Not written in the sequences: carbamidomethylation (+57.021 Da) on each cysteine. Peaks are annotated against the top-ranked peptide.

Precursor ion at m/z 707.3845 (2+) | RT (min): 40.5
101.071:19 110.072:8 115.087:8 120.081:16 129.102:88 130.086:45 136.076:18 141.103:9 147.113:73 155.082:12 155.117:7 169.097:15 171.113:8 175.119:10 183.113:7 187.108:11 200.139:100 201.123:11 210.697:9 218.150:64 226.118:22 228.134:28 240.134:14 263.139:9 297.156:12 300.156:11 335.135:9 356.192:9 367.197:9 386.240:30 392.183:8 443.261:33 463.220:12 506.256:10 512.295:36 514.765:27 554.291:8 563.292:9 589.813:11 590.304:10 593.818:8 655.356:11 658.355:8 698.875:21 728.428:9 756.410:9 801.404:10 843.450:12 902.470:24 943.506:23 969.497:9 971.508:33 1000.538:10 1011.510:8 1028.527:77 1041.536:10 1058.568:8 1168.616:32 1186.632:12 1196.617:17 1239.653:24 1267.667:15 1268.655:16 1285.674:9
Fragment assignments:
y1	147.113
y2	218.150
y4	386.240
y5	443.261
y7	658.355
y9	902.470
y10	1058.568
y11	1186.632
y11++	593.818
b2	228.134
b3	356.192
b4	512.295
b6	756.410
b7	843.450
b8	971.508
b9	1028.527
b9++	514.765
b10++	563.292
b11	1196.617
b12	1267.667
y1-H2O	129.102
y1-NH3	130.086
y2-NH3	201.123
y6-NH3	554.291
y10-NH3	1041.536
y11-H2O	1168.616
b9-NH3	1011.510
b9-NH3++	506.256
b11-H2O++	589.813
b11-NH3++	590.304
a2	200.139
a8	943.506
a9	1000.538
a12	1239.653
precursor-NH3++	698.875
internal-PA-CO	141.103
internal-GP	155.082
internal-PA	169.097
internal-GPA	226.118
internal-PAA	240.134
internal-GPAA	297.156
imm(Q)	101.071
imm(F)	120.081
Ranking:
* NIQRPFSQGPAAK, 99%
PTMs: none
Residues the ladder does not order: N1-I2, P5-F6

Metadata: Experimental condition: organism: human gut metagenome; material: feces. The proteins were cleaved with trypsin. The instrument in this experiment was Q Exactive HF.